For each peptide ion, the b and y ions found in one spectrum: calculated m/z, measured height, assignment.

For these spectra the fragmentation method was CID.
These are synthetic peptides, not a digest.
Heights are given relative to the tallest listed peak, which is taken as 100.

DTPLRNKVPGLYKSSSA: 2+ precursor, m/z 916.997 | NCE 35
<peaks>
264.119=1 <y3>
314.135=1 <b3>
351.151=1 <y4>
427.219=1 <b4>
455.237=1 <y9^2>
479.246=7 <y5>
504.772=1 <y10^2>
511.293=1 <b9^2>
583.320=3 <b5>
596.346=1 <b11^2>
642.309=7 <y6>
677.878=4 <b12^2>
697.363=3 <b6>
703.891=1 <y13^2>
741.925=13 <b13^2>
755.393=3 <y7>
760.433=1 <y14^2>
785.441=3 <b14^2>
808.960=8 <y15^2>
812.415=3 <y8>
825.458=13 <b7>
828.957=9 <b15^2>
859.483=100 <y16^2>
872.473=16 <b16^2>
909.468=32 <y9>
924.526=20 <b8>
1008.536=8 <y10>
1021.579=1 <b9>
1078.600=2 <b10>
1136.631=1 <y11>
1191.684=8 <b11>
1250.674=2 <y12>
1354.748=6 <b12>
1406.775=1 <y13>
1482.843=1 <b13>
1519.859=1 <y14>
1569.875=1 <b14>
1616.912=1 <y15>
</peaks>

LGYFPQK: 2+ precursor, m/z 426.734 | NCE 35
<peaks>
147.113=5 <y1>
171.113=24 <b2>
260.150=1 <y4^2>
275.171=1 <y2>
334.176=16 <b3>
341.682=18 <y5^2>
370.192=1 <y6^2>
372.224=39 <y3>
481.245=12 <b4>
519.293=45 <y4>
578.297=1 <b5>
682.356=100 <y5>
706.356=14 <b6>
739.377=75 <y6>
</peaks>

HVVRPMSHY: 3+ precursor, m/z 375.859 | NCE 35
<peaks>
119.071=5 <b2^2>
182.081=31 <y1>
203.590=1 <y3^2>
237.135=27 <b2>
246.656=10 <b4^2>
269.110=1 <y4^2>
295.182=2 <b5^2>
317.636=6 <y5^2>
319.140=5 <y2>
336.203=2 <b3>
360.702=12 <b6^2>
395.687=6 <y6^2>
404.218=14 <b7^2>
406.172=2 <y3>
445.221=70 <y7^2>
472.748=100 <b8^2>
492.304=1 <b4>
494.755=59 <y8^2>
537.213=1 <y4>
589.357=1 <b5>
634.265=5 <y5>
720.397=1 <b6>
790.366=2 <y6>
807.429=6 <b7>
</peaks>

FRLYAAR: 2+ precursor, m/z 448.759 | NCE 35
<peaks>
175.119=37 <y1>
246.156=5 <y2>
304.177=24 <b2>
317.193=13 <y3>
326.184=1 <b5^2>
361.703=1 <b6^2>
375.224=9 <y6^2>
417.261=7 <b3>
480.257=35 <y4>
580.324=12 <b4>
593.341=100 <y5>
651.361=27 <b5>
722.398=74 <b6>
749.442=1 <y6>
</peaks>

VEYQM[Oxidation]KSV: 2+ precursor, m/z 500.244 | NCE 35
<peaks>
205.118=7 <y2>
229.118=49 <b2>
304.657=1 <y5^2>
333.213=6 <y3>
386.189=36 <y6^2>
392.182=8 <b3>
398.189=8 <b6^2>
441.705=84 <b7^2>
450.710=10 <y7^2>
480.249=12 <y4>
520.240=3 <b4>
608.307=15 <y5>
667.276=7 <b5>
771.371=100 <y6>
795.371=17 <b6>
882.403=16 <b7>
900.413=11 <y7>
</peaks>

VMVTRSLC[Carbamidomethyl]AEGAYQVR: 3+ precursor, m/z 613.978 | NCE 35
<peaks>
175.119=2 <y1>
231.116=7 <b2>
274.187=7 <y2>
283.158=2 <y4^2>
294.170=1 <b5^2>
330.185=3 <b3>
347.188=2 <y6^2>
394.228=2 <b7^2>
402.246=11 <y3>
411.709=3 <y7^2>
431.232=3 <b4>
447.227=3 <y8^2>
474.244=7 <b8^2>
509.762=8 <b9^2>
527.243=16 <y9^2>
565.309=44 <y4>
574.284=50 <b10^2>
583.785=4 <y10^2>
587.333=9 <b5>
602.794=19 <b11^2>
627.301=1 <y11^2>
636.346=11 <y5>
638.313=10 <b12^2>
674.365=2 <b6>
693.368=57 <y6>
705.351=6 <y12^2>
719.844=6 <b13^2>
755.875=22 <y13^2>
783.874=21 <b14^2>
787.449=12 <b7>
805.409=100 <y14^2>
822.410=11 <y7>
833.408=19 <b15^2>
870.930=8 <y15^2>
893.448=8 <y8>
947.480=4 <b8>
1018.517=4 <b9>
1053.478=4 <y9>
1147.560=1 <b10>
1204.581=1 <b11>
1275.618=1 <b12>
</peaks>

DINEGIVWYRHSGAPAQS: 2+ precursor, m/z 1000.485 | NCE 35
<peaks>
305.146=1 <y3>
343.161=1 <b3>
402.198=22 <y4>
455.728=1 <y9^2>
472.204=1 <b4>
473.235=4 <y5>
529.225=6 <b5>
530.257=3 <y6>
537.260=1 <y10^2>
617.289=4 <y7>
630.299=1 <y11^2>
642.309=8 <b6>
679.834=4 <y12^2>
692.344=1 <b11^2>
736.376=6 <y13^2>
741.378=5 <b7>
754.348=11 <y8>
764.886=22 <y14^2>
799.889=26 <b14^2>
829.408=4 <y15^2>
848.416=7 <b15^2>
883.934=29 <b16^2>
886.429=10 <y16^2>
910.449=32 <y9>
927.457=6 <b8>
942.971=27 <y17^2>
947.963=100 <b17^2>
1073.512=33 <y10>
1090.520=3 <b9>
1246.621=14 <b10>
1259.592=57 <y11>
1358.660=39 <y12>
1383.680=21 <b11>
1470.712=15 <b12>
1471.744=9 <y13>
1527.734=7 <b13>
1528.766=9 <y14>
1598.771=60 <b14>
1657.808=1 <y15>
1766.861=1 <b16>
1771.851=1 <y16>
</peaks>

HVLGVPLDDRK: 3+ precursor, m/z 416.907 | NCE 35
<peaks>
147.113=7 <y1>
152.111=4 <y2^2>
204.124=1 <b4^2>
209.624=13 <y3^2>
237.135=10 <b2>
253.658=2 <b5^2>
267.138=5 <y4^2>
302.184=21 <b6^2>
303.214=10 <y2>
323.680=2 <y5^2>
350.219=6 <b3>
358.726=6 <b7^2>
372.206=97 <y6^2>
407.240=56 <b4>
450.251=6 <y8^2>
473.753=3 <b9^2>
506.309=100 <b5>
533.268=36 <y4>
551.804=4 <b10^2>
556.327=12 <y10^2>
603.361=3 <b6>
646.352=9 <y5>
716.445=2 <b7>
743.405=11 <y6>
831.472=2 <b8>
946.499=4 <b9>
</peaks>